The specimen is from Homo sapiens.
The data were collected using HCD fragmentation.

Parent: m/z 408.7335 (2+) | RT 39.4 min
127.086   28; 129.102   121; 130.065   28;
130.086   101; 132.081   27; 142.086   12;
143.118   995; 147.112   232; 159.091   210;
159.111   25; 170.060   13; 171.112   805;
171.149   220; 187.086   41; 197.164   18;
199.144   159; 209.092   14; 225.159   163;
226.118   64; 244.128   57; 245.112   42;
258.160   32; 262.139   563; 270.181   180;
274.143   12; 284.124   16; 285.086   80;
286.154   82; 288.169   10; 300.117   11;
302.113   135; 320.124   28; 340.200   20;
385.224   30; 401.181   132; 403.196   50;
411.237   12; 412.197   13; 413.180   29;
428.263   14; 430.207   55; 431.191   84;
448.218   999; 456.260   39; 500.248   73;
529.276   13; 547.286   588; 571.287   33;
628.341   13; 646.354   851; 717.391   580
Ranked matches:
1. VAVVWDK (prob. 99%)
Modified residues: none; Molecular formula: C39H61N9O10; Monoisotopic mass: 815.4541 Da; Error: -2.1 ppm; Explained intensity: 91%; Source protein: Anamorsin (CIAPIN1, Q6FI81); Species: Homo sapiens
Labelled peaks:
127.086   28 "?"; 129.102   121 "y1-H2O"; 130.065   28 "?";
130.086   101 "y1-NH3"; 132.081   27 "?"; 142.086   12 "?";
143.118   995 "a2"; 147.112   232 "y1"; 159.091   210 "imm(W)";
159.111   25 "?"; 170.060   13 "?"; 171.112   805 "b2";
171.149   220 "int. VV-CO"; 187.086   41 "?"; 197.164   18 "?";
199.144   159 "int. VV"; 209.092   14 "?"; 225.159   163 "?";
226.118   64 "?"; 244.128   57 "y2-H2O"; 245.112   42 "y2-NH3";
258.160   32 "int. VW-CO"; 262.139   563 "y2"; 270.181   180 "b3";
274.143   12 "y4^2"; 284.124   16 "?"; 285.086   80 "?";
286.154   82 "int. VW"; 288.169   10 "?"; 300.117   11 "?";
302.113   135 "int. WD"; 320.124   28 "?"; 340.200   20 "?";
385.224   30 "int. VVW"; 401.181   132 "int. VWD"; 403.196   50 "?";
411.237   12 "?"; 412.197   13 "?"; 413.180   29 "?";
428.263   14 "?"; 430.207   55 "y3-H2O"; 431.191   84 "y3-NH3";
448.218   999 "y3"; 456.260   39 "int. AVVW"; 500.248   73 "int. VVWD";
529.276   13 "y4-H2O"; 547.286   588 "y4"; 571.287   33 "?";
628.341   13 "y5-H2O"; 646.354   851 "y5"; 717.391   580 "y6"